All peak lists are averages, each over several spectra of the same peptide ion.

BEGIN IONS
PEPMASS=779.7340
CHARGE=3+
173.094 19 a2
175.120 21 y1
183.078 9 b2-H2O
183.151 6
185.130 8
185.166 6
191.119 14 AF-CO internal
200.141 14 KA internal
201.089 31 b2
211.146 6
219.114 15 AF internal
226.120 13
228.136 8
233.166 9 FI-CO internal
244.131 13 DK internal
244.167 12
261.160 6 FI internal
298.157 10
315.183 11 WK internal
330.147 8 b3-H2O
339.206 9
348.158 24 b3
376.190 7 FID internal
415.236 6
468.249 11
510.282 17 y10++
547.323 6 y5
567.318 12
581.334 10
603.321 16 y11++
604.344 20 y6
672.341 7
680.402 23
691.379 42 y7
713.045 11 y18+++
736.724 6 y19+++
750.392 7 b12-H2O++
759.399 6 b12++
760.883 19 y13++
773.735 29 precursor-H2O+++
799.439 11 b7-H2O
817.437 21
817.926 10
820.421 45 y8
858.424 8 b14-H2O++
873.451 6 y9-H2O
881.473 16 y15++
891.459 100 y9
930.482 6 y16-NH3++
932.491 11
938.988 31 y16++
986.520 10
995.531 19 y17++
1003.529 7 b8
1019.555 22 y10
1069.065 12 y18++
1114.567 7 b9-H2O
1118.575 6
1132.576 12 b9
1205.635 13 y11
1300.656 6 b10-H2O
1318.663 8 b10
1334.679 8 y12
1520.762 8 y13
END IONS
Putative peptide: EAFIDKIWEWKAESGGTITR
Probability correct: 0.99
Lower-ranked matches: none
Explained intensity: 78%
Cleavages seen: 15 of 19
Source protein: Valine--tRNA ligase (valS, P07118)
Protein positions: 108-127

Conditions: The sample material stems from Escherichia coli. Fragmentation by HCD.